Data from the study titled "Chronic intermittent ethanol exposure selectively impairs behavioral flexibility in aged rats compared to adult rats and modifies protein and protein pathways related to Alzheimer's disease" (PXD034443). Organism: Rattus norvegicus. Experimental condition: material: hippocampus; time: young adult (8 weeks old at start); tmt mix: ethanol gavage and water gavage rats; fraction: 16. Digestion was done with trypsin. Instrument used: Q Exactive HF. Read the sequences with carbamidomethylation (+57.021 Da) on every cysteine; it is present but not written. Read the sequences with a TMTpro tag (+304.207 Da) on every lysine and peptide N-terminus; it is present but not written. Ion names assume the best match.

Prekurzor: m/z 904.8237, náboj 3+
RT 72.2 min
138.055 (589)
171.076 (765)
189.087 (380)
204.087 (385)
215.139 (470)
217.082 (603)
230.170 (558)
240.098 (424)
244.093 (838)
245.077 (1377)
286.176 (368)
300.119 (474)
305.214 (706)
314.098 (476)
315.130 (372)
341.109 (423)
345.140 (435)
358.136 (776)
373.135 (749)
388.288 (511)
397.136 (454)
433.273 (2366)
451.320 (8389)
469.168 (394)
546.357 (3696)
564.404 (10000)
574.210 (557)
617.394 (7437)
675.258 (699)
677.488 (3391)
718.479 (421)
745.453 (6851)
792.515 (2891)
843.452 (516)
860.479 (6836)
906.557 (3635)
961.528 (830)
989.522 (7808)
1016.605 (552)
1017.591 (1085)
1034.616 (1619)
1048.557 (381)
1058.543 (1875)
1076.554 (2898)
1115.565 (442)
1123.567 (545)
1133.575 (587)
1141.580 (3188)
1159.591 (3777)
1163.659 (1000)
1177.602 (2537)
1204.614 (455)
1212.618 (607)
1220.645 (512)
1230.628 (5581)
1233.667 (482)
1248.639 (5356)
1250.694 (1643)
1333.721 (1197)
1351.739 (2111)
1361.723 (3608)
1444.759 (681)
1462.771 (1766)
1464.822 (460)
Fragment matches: 171.076 (int. ST-H2O), 189.087 (int. ST), 215.139 (int. IT), 217.082 (int. ES), 244.093 (int. QD), 245.077 (int. DE), 286.176 (int. TAI), 305.214 (intact tag), 315.130 (int. AQD), 345.140 (int. SEQ), 358.136 (int. QND), 373.135 (int. QDE), 433.273 (b(1)), 451.320 (y(1)), 546.357 (b(2)), 564.404 (y(2)), 617.394 (b(3)), 677.488 (y(3)), 745.453 (b(4)), 792.515 (y(4)), 843.452 (b(5)-NH3), 860.479 (b(5)), 906.557 (y(5)), 961.528 (a(6)), 989.522 (b(6)), 1016.605 (y(6)-H2O), 1017.591 (y(6)-NH3), 1034.616 (y(6)), 1048.557 (a(7)), 1058.543 (b(7)-H2O), 1076.554 (b(7)), 1159.591 (b(8)-H2O), 1163.659 (y(7)), 1177.602 (b(8)), 1220.645 (a(9)), 1230.628 (b(9)-H2O), 1233.667 (y(8)-NH3), 1248.639 (b(9)), 1250.694 (y(8)), 1333.721 (y(9)-H2O), 1351.739 (y(9)), 1361.723 (b(10)), 1444.759 (b(11)-H2O), 1462.771 (b(11)), 1464.822 (y(10))
Proposed peptides:
#1 QLAQDESTAITSEQNDILK - secure
Modifications: only the fixed ones
Elemental formula: C103[13C]14H196N26[15N]4O42
Error: +0.7 ppm
Observed mass: 2711.449 Da
Residues whose order the peaks leave open: none